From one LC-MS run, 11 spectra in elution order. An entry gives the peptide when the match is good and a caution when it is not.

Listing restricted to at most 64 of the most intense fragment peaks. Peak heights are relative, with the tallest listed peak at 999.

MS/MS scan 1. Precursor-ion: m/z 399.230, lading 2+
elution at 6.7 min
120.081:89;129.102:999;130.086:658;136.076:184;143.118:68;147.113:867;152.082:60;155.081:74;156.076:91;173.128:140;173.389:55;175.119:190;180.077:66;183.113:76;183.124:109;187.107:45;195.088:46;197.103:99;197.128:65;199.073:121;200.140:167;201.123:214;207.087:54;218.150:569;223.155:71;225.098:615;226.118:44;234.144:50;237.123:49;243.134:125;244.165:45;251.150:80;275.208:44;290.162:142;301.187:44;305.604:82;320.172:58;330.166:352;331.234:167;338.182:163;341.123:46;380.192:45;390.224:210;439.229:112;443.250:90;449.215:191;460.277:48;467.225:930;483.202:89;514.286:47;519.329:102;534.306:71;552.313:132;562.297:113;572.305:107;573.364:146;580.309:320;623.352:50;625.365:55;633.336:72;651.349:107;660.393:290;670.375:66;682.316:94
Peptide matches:
- HSIEIAK (confident, 99%)
Modified residues: none | Chemical formula: C35H60N10O11 | Monoisotopic mass: 796.4443 Da
Marked peaks: 129.10 = y1-H2O | 467.23 = b4 | 147.11 = y1 | 130.09 = y1-NH3 | 225.10 = b2 | 218.15 = y2 | 330.17 = int(SIE) | 580.31 = b5 | 660.39 = y6 | 201.12 = y2-NH3 | 390.22 = precursor-H2O^2 | 449.22 = b4-H2O | 200.14 = y2-H2O | 331.23 = y3 | 338.18 = b3 | 573.36 = y5 | 552.31 = a5 | 243.13 = int(IE) | 562.30 = b5-H2O | 439.23 = a4 | 651.35 = b6 | 197.10 = a2 | 443.25 = y4-NH3 | 633.34 = b6-H2O | 320.17 = b3-H2O | 207.09 = b2-H2O | 623.35 = a6 | 460.28 = y4

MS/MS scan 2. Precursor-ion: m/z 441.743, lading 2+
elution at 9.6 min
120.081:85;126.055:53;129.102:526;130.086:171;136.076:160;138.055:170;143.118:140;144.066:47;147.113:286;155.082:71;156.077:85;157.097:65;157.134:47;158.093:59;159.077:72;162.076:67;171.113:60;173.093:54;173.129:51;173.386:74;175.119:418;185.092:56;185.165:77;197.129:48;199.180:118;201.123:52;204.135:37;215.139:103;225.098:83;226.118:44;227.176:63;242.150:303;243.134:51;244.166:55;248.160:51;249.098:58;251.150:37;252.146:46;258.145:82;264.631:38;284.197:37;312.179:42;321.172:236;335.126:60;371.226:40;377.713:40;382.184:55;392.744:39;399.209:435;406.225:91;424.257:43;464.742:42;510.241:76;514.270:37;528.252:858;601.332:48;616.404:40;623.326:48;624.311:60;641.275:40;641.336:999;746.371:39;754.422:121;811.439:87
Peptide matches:
- AGILESHR (confident, 98%)
Modified residues: none | Chemical formula: C37H63N13O12 | Monoisotopic mass: 881.4719 Da
Marked peaks: 641.34 = y5 | 528.25 = y4 | 399.21 = y3 | 175.12 = y1 | 242.15 = b3 | 321.17 = y5^2 | 143.12 = int(GI-CO) | 754.42 = y6 | 199.18 = int(IL-CO) | 215.14 = int(LE-CO) | 406.23 = y7^2 | 811.44 = y7 | 225.10 = int(SH) | 510.24 = y4-H2O | 227.18 = int(IL) | 171.11 = int(GI) | 624.31 = y5-NH3 | 158.09 = y1-NH3 | 382.18 = y3-NH3 | 243.13 = int(LE) | 623.33 = y5-H2O | 312.18 = y2 | 377.71 = y6^2 | 264.63 = y4^2 | 284.20 = int(GIL)

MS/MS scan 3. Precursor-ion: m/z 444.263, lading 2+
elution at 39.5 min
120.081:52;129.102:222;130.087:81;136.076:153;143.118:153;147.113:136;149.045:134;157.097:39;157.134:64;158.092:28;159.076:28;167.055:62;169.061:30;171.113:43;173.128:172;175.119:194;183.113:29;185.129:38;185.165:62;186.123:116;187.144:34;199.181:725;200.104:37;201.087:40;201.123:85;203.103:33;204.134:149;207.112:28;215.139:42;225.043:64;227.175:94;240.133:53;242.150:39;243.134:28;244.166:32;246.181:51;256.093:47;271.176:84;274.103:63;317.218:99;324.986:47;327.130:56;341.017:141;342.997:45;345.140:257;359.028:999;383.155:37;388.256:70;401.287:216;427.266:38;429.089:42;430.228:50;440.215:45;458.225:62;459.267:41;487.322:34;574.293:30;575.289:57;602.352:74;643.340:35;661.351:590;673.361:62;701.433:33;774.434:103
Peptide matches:
- LIGSEAIGK (fairly confident, 95%)
Modified residues: none | Chemical formula: C39H70N10O13 | Monoisotopic mass: 886.5124 Da
Marked peaks: 199.18 = a2 | 661.35 = y7 | 345.14 = int(GSEA) | 129.10 = y1-H2O | 204.13 = y2 | 147.11 = y1 | 186.12 = y2-H2O | 774.43 = y8 | 317.22 = y3 | 227.18 = b2 | 130.09 = y1-NH3 | 388.26 = y4 | 274.10 = int(GSE) | 256.09 = int(GSE-H2O) | 242.15 = int(AIG) | 643.34 = y7-H2O

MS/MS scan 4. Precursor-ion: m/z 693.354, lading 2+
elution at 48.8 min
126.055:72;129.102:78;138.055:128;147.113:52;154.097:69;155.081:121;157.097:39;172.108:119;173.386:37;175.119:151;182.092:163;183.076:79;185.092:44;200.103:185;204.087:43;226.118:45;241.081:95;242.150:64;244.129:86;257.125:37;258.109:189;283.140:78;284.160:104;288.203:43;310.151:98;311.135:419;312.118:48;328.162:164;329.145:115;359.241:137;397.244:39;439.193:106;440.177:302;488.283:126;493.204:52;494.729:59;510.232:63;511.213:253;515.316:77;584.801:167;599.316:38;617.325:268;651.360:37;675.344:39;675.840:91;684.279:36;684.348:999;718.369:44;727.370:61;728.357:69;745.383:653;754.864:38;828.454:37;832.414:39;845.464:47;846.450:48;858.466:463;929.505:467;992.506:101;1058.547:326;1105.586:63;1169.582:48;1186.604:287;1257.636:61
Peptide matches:
- QAQEAIQEEAIR (confident, 99%)
Modified residues: none | Chemical formula: C57H96N18O22 | Monoisotopic mass: 1384.6947 Da
Marked peaks: 684.35 = precursor-H2O^2 | 745.38 = y6 | 929.51 = y8 | 858.47 = y7 | 311.14 = b3-NH3 | 1058.55 = y9 | 440.18 = b4-NH3 | 1186.60 = y10 | 617.33 = y5 | 511.21 = b5-NH3 | 258.11 = int(QE) | 200.10 = b2 | 584.80 = y10-H2O^2 | 328.16 = b3 | 182.09 = b2-H2O | 175.12 = y1 | 359.24 = y3 | 488.28 = y4 | 172.11 = a2 | 329.15 = int(AQE) | 439.19 = b4-H2O | 310.15 = b3-H2O | 183.08 = b2-NH3 | 728.36 = y6-NH3 | 242.15 = int(IQ) | 510.23 = b5-H2O | 727.37 = y6-H2O | 1257.64 = y11 | 1169.58 = y10-NH3 | 288.20 = y2 | 599.32 = y5-H2O

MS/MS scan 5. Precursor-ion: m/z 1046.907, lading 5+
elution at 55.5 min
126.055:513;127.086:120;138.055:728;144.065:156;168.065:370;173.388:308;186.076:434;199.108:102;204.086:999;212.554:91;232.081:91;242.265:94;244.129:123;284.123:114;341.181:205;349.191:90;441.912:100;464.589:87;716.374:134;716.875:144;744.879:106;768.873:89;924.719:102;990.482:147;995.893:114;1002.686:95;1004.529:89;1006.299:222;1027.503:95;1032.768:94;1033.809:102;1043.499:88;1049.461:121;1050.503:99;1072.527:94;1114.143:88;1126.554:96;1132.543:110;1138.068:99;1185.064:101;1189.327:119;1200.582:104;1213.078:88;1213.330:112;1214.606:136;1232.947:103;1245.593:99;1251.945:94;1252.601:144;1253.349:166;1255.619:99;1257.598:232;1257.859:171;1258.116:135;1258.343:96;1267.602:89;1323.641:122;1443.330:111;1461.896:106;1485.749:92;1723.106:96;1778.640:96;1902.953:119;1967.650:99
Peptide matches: none found

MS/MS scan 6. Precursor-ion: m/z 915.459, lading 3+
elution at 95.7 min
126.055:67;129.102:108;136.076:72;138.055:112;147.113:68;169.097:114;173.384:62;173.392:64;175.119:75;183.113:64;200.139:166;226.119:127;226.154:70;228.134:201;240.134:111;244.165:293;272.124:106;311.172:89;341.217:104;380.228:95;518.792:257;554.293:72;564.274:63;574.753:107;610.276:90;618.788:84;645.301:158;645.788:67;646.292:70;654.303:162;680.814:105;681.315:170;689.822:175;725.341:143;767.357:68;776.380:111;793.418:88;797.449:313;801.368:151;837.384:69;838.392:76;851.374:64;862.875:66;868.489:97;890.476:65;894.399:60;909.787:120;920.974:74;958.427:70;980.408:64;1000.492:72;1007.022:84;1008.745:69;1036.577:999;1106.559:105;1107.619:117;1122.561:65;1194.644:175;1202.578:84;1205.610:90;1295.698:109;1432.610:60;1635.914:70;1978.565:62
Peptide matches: unassigned

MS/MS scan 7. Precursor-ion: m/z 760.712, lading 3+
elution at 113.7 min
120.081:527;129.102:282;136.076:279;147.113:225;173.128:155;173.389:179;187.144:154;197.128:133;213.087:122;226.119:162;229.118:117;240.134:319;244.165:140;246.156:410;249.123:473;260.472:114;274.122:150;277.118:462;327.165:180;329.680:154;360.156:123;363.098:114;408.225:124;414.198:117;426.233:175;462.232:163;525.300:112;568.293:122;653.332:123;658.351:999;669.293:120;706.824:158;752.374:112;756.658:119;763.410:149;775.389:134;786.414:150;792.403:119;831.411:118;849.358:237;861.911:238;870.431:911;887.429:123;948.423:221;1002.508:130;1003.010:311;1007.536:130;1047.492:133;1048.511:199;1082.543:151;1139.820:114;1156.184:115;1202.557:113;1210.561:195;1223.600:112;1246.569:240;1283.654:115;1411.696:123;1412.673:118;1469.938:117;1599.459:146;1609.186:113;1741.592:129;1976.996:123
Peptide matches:
- FETLQLHVGQEQPDPVTDAR (fairly confident, 90%)
Modified residues: none | Chemical formula: C99H154N28O34 | Monoisotopic mass: 2279.1182 Da
Marked peaks: 658.35 = y6 | 870.43 = y8 | 120.08 = imm. F | 249.12 = a2 | 277.12 = b2 | 246.16 = y2 | 462.23 = y4 | 329.68 = y6^2 | 1007.54 = b9-H2O | 1002.51 = y18^2 | 360.16 = b3-H2O | 1411.70 = y13 | 568.29 = b10-H2O^2 | 831.41 = y15^2 | 414.20 = int(VGQE)

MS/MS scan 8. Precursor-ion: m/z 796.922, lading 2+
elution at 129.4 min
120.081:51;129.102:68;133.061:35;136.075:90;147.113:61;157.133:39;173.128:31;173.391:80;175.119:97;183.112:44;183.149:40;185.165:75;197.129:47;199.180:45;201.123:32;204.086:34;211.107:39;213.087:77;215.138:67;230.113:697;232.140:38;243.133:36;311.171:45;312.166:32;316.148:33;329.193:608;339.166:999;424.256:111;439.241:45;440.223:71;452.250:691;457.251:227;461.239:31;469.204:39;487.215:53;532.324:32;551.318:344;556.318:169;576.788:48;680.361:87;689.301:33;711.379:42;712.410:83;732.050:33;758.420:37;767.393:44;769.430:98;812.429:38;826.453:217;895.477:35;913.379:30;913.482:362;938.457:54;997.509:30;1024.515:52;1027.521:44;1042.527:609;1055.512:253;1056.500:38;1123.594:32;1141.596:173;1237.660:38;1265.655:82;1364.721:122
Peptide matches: not identified

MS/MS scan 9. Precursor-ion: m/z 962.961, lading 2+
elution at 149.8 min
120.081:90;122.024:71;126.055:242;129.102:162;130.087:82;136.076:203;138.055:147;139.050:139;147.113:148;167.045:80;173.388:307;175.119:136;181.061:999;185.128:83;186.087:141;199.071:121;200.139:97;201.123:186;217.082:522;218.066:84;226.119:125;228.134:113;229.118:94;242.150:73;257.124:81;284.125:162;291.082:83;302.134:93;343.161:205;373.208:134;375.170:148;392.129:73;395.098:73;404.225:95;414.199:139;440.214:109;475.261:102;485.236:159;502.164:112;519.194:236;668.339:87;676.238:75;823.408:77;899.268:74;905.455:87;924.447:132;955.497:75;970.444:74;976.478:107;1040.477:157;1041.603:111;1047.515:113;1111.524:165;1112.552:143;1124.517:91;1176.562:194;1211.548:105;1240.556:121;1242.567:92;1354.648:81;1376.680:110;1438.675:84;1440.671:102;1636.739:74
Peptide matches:
- DLNAASIEAAM(ox)SM(ox)IAGTAR (tentative, 50%)
- DLNAASLEAAM(ox)SM(ox)IAGTAR (tentative, 50%)
These differ only by I and L, which have the same mass.
Marked peaks under the best match: 343.16 = b3 | 1176.56 = y12-CH4SO | 201.12 = a2 | 1111.52 = y11 | 485.24 = b5 | 1040.48 = y10 | 414.20 = b4 | 175.12 = y1 | 1240.56 = y12 | 1376.68 = y14-CH4SO | 475.26 = y5 | 1440.67 = y14 | 404.23 = y4 | 229.12 = b2 | 905.46 = y18^2

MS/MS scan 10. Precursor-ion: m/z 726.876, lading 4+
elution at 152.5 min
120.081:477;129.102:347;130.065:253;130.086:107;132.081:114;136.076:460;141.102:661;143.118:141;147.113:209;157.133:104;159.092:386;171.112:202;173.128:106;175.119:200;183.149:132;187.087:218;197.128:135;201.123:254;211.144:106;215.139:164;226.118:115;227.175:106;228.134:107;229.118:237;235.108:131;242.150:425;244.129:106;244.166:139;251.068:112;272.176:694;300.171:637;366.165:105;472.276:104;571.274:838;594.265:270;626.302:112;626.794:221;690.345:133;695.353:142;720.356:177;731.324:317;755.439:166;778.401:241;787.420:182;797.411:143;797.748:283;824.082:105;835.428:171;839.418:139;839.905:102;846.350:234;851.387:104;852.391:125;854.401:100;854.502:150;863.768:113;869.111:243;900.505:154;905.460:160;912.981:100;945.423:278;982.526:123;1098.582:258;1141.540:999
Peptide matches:
- LWTNGPIADKLQQGLQPVVDHATC(cam)SR (fairly confident, 90%)
Modified residues: carbamidomethylation on C24 | Chemical formula: C126H202N38O39S | Monoisotopic mass: 2903.4712 Da
Marked peaks: 1141.54 = y10 | 571.27 = y10^2 | 272.18 = a2 | 300.17 = b2 | 242.15 = int(LQ) | 159.09 = imm. W | 731.32 = y6 | 797.75 = y22^3 iso1 | 945.42 = y8 | 594.27 = y5 | 869.11 = y24^3 | 778.40 = y21^3 | 846.35 = y7 | 626.79 = y11-NH3^2 | 171.11 = int(GL) | 175.12 = y1 | 720.36 = y13^2 | 835.43 = y23^3 | 797.41 = y22^3 | 143.12 = int(GL-CO) | 197.13 = int(PV) | 183.15 = int(PI-CO) | 226.12 = int(QP) | 626.30 = y11-H2O^2 | 244.13 = int(DK) | 211.14 = int(PI) | 366.17 = y6^2 | 839.91 = y15-NH3^2

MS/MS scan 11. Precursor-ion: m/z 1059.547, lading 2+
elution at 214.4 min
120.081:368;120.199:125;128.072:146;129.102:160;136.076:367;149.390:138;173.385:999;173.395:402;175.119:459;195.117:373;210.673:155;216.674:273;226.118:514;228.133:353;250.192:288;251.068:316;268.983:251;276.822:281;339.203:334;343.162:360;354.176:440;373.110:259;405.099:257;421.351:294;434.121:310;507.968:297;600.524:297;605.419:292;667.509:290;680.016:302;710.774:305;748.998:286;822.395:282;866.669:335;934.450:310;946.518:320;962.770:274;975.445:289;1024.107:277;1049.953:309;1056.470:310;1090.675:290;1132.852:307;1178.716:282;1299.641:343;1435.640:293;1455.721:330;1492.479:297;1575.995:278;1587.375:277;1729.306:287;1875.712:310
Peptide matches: no peptide assigned

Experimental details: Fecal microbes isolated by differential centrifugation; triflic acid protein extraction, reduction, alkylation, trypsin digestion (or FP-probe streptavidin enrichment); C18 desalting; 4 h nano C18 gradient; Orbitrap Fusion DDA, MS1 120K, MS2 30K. The sample: organism: human gut microbiota; material: fecal microbes (stool). The digest was prepared with trypsin. The peptide ions were fragmented by HCD; the mass spectrometer was Orbitrap Fusion.